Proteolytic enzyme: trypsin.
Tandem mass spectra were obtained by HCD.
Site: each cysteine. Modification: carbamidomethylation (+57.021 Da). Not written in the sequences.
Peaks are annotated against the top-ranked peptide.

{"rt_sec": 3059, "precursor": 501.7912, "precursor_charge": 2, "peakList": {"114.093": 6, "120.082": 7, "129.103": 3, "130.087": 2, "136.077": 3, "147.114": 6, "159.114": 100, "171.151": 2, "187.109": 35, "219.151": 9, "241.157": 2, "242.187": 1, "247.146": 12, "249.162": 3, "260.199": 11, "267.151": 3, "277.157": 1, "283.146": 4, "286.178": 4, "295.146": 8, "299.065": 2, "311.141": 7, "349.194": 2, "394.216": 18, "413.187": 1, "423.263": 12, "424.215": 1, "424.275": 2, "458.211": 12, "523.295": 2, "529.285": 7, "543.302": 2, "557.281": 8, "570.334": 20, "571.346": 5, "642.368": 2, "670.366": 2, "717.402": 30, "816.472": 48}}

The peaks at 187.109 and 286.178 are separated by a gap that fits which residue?
A difference of 99.069 is observed; it matches valine (V), residue mass 99.068.

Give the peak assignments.
147.114 y1; 260.199 y2; 423.263 y3; 570.334 y4; 717.402 y5; 816.472 y6; 187.109 b2; 286.178 b3; 129.103 y1-H2O; 130.087 y1-NH3; 242.187 y2-H2O; 277.157 y4-NH3++; 159.114 a2; 219.151 internal-VF-CO; 247.146 internal-VF; 267.151 internal-FF-CO; 283.146 internal-FY-CO; 295.146 internal-FF; 311.141 internal-FY; 394.216 internal-VFF; 458.211 internal-FFY; 557.281 internal-VFFY; 120.082 immonium F; 136.077 immonium Y

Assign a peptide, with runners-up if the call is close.
1. SVVFFYIK (99%)

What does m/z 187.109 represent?
m/z 187.109 is due to b2, that is, the first 2 residues (SV), charge 1+.

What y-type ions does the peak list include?
y1, y2, y3, y4, y5 and y6.

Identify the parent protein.
E3 ubiquitin-protein ligase RNF123 (RNF123, Q5XPI4), residues 432 to 439.

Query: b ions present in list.
b2 and b3.